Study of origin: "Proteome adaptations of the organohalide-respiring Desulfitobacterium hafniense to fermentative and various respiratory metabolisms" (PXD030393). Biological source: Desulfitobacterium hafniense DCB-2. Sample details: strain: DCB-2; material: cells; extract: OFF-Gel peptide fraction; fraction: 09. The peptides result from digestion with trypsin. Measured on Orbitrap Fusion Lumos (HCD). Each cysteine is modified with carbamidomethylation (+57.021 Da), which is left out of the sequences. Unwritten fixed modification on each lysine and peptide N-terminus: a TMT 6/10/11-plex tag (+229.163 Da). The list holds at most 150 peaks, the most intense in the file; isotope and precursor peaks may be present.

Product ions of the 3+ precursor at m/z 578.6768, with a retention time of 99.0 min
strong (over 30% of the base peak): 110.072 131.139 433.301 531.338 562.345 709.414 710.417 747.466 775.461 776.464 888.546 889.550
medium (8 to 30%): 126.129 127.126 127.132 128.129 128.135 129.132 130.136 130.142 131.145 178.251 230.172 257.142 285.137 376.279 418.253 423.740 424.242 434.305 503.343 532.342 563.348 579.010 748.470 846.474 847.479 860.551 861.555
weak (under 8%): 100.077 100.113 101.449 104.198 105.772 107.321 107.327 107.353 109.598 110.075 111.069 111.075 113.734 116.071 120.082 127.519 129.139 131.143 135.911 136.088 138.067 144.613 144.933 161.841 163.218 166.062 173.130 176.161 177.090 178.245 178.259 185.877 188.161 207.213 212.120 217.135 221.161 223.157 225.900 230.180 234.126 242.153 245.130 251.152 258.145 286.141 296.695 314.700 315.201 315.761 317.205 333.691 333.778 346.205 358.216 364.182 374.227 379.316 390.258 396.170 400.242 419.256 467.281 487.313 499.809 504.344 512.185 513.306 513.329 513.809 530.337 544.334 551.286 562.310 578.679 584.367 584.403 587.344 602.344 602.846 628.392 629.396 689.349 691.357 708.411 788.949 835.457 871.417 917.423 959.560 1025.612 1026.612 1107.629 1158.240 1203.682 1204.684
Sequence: STLPFLHFEGK [99%]
Modifications: only the fixed ones
Calculated mass: 1732.9918 Da
Matched intensity: 89%
Species: Desulfitobacterium hafniense
Observed mass: 1733.009 Da
Ions assigned:
| m/z | ion |
|---|---|
| 376.279 | y1 |
| 433.301 | y2 |
| 562.345 | y3 |
| 709.414 | y4 |
| 846.474 | y5 |
| 423.740 | y5^2 |
| 959.560 | y6 |
| 1203.682 | y8 |
| 602.344 | y8^2 |
| 317.205 | b1 |
| 418.253 | b2 |
| 531.338 | b3 |
| 628.392 | b4 |
| 775.461 | b5 |
| 888.546 | b6 |
| 1025.612 | b7 |
| 513.306 | b7^2 |
| 544.334 | y3-H2O |
| 346.205 | y4-H2O^2 |
| 400.242 | b2-H2O |
| 513.329 | b3-H2O |
| 390.258 | a2 |
| 503.343 | a3 |
| 747.466 | a5 |
| 860.551 | a6 |
| 578.679 | prec^3 |
| 217.135 | int. PF-CO |
| 223.157 | int. LH-CO |
| 245.130 | int. PF |
| 251.152 | int. LH |
| 257.142 | int. HF-CO |
| 285.137 | int. HF |
| 358.216 | int. LPF |
| 110.072 | immonium H |
| 120.082 | immonium F |
| 230.172 | intact tag |
| 126.129 | reporter |
| 127.126 | reporter |
| 127.132 | reporter |
| 128.129 | reporter |
| 128.135 | reporter |
| 129.132 | reporter |
| 129.139 | reporter |
| 130.136 | reporter |
| 130.142 | reporter |
| 131.139 | reporter |
| 131.143 | reporter |
| 131.145 | reporter |
| 111.075 | immonium H M+1 |
| 258.145 | int. HF-CO M+1 |
| 286.141 | int. HF M+1 |
| 419.256 | b2 M+1 |
| 424.242 | y5^2 M+1 |
| 434.305 | y2 M+1 |
| 504.344 | a3 M+1 |
| 513.809 | b7^2 M+1 |
| 532.342 | b3 M+1 |
| 563.348 | y3 M+1 |
| 629.396 | b4 M+1 |
| 710.417 | y4 M+1 |
| 748.470 | a5 M+1 |
| 776.464 | b5 M+1 |
| 847.479 | y5 M+1 |
| 861.555 | a6 M+1 |
| 889.550 | b6 M+1 |
| 1026.612 | b7 M+1 |
| 1204.684 | y8 M+1 |